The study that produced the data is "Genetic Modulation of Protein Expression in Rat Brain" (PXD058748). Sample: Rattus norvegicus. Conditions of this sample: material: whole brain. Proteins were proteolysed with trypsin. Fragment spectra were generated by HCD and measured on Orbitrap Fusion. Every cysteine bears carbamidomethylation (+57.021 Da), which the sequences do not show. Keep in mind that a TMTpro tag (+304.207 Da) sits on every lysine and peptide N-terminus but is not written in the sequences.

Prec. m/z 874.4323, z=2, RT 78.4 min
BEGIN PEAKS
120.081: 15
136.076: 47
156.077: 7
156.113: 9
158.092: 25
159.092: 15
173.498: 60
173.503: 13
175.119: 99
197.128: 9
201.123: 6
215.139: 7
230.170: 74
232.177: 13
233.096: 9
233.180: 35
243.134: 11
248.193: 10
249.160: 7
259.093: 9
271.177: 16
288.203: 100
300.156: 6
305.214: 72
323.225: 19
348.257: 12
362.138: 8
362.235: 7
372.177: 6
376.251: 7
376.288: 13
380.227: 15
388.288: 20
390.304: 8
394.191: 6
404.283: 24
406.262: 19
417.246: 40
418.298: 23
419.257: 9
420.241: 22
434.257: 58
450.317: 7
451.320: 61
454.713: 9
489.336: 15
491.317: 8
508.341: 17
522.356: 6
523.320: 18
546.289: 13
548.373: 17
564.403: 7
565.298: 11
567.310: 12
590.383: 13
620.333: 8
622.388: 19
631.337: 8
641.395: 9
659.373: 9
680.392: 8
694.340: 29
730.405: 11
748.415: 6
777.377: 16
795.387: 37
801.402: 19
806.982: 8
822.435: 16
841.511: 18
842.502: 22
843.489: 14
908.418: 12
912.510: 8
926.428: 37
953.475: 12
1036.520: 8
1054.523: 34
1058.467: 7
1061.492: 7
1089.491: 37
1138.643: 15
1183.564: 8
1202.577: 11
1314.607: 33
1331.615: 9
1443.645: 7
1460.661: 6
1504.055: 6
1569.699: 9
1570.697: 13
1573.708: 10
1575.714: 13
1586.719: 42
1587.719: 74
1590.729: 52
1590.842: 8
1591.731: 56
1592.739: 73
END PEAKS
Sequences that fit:
1. EMETMYIEELR (very high, 99%)
Modified residues: only the fixed ones
Formula: C69[13C]7H123N15[15N]2O25S2
Calculated monoisotopic mass: 1746.8493 Da
Mass error: +0.4 ppm
Matched intensity: 40%
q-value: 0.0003
Peak assignments: 288.20: y2; 175.12: y1; 305.21: whole tag; 434.26: b1; 136.08: immonium Y; 417.25: y3; 795.39: b4; 926.43: b5; 1089.49: b6; 1054.52: y8; 1314.61: y10; 694.34: b3; 158.09: y1-NH3; 406.26: a1; 777.38: b4-H2O; 271.18: y2-NH3; 822.44: y6; 546.29: y4; 908.42: b5-H2O; 953.48: y7; 1202.58: b7; 565.30: b2; 1331.62: b8; 659.37: y5; 1183.56: y9; 1036.52: y8-H2O; 362.14: internal MET; 1061.49: a6; 372.18: internal IEE; 1460.66: b9